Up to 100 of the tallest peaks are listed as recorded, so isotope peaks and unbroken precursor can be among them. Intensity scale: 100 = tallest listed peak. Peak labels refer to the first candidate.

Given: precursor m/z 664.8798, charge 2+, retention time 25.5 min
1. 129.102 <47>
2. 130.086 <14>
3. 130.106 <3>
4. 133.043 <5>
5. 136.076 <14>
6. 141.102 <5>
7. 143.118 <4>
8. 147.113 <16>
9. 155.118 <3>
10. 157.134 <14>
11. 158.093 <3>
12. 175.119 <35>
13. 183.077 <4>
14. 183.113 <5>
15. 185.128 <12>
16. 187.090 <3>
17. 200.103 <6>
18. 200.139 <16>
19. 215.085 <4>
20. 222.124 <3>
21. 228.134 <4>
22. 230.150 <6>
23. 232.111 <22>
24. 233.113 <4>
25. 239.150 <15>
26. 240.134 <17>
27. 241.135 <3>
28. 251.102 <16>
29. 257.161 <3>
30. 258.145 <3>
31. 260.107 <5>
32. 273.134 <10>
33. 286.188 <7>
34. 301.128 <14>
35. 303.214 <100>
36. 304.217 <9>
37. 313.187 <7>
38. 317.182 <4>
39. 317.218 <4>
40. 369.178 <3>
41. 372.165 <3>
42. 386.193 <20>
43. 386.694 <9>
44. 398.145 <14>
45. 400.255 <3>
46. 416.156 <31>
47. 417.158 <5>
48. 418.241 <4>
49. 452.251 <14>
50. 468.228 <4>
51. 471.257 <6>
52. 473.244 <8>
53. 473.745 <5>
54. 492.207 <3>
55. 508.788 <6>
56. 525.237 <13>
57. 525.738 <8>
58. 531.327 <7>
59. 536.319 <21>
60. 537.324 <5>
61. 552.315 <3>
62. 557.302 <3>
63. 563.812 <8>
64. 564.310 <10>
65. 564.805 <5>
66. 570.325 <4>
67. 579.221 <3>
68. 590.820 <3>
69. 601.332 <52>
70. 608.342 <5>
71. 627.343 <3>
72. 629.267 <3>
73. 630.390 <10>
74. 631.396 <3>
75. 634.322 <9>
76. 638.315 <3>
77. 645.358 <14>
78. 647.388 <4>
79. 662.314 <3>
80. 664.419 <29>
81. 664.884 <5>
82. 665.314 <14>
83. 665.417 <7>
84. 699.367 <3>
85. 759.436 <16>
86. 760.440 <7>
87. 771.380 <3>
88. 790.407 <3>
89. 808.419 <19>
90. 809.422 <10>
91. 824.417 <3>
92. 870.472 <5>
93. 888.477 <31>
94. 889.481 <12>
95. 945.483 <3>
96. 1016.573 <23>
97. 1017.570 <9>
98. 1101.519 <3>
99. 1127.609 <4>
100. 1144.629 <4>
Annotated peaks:
- y1 +R, 175.12
- y2 +K, 303.21
- y3 +D, 418.24
- y4 +L, 531.33
- y5 +V, 630.39
- y6 +E, 759.44
- y7 +E, 888.48
- y8 +K, 1016.57
- y8(2+), 508.79
- y9 +Q, 1144.63
- y10(2+) +A, 608.34
- b2 +LA, 185.13
- b3 +Q, 313.19
- b5 +KE, 570.33
- b6 +E, 699.37
- y1-17, 158.09
- y2-17, 286.19
- y7-18, 870.47
- y9-17, 1127.61
- y9-18(2+), 563.81
- y9-17(2+), 564.31
- b5-18, 552.32
- a2, 157.13
- precursor(2+), 664.88
- y2+i, 304.22
- y5+i, 631.40
- y6+i, 760.44
- y7+i, 889.48
- y8+i, 1017.57
Call: LAQKEEVLDKR
Posterior probability: 99%
Mods: none | Chemical formula: C57H101N17O19 | Precursor mass error: -0.7 ppm | Intensity explained: 36% | Backbone bonds with an ion: 10 of 10 | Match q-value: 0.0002 | Source protein: Ribonuclease Y (rny, Q73R54) | Location: 87-97 | Taxon: Treponema denticola | Measured neutral mass: 1327.745 Da

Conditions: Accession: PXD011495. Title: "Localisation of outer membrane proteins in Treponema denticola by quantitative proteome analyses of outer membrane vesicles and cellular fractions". Material from Treponema denticola ATCC 35405 was analysed. Sample details: strain: ATCC 35405. Digested with trypsin. Spectra from Q Exactive.